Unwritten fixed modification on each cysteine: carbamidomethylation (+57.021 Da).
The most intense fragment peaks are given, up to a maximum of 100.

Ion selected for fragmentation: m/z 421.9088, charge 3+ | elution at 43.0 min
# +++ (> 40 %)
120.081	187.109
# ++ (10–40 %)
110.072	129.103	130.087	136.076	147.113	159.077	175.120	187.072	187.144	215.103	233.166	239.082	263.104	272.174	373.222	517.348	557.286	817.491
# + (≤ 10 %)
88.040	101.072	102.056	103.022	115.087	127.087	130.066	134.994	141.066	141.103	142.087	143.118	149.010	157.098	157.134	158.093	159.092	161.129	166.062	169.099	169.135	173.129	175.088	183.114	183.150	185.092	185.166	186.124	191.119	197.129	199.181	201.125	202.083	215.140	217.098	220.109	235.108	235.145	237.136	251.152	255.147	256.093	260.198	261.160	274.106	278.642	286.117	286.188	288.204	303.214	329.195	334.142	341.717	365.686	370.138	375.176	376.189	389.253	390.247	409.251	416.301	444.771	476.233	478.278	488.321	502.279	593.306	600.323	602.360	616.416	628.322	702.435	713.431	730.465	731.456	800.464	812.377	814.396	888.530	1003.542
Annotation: 147.113 [y1 +K] | 303.214 [y2 +R] | 416.301 [y3 +I] | 517.348 [y4 +T] | 616.416 [y5 +V] | 730.465 [y6 +N] | 817.491 [y7 +S] | 409.251 [y7++] | 888.530 [y8 +A] | 444.771 [y8++] | 1003.542 [y9 +D] | 502.279 [y9++] | 261.160 [b2 +LF] | 376.189 [b3 +D] | 129.103 [y1-H2O] | 130.087 [y1-NH3] | 286.188 [y2-NH3] | 713.431 [y6-NH3] | 800.464 [y7-NH3] | 233.166 [a2] | 256.093 [int(DAS-H2O)] | 274.106 [int(DAS)] | 334.142 [int(FDA)] | 88.040 [imm. D] | 120.081 [imm. F]
Potential peptides:
- LFDASNVTIRK, probability 0.99
Mods: none
Calculated monoisotopic mass: 1262.6983 Da
Cleavages seen: 9 of 10
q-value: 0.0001

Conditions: The study's record names Candidatus Kuenenia stuttgartensis and Candidatus Brocadia sapporoensis. Proteolysis was carried out with trypsin. Setup: Q Exactive, HCD.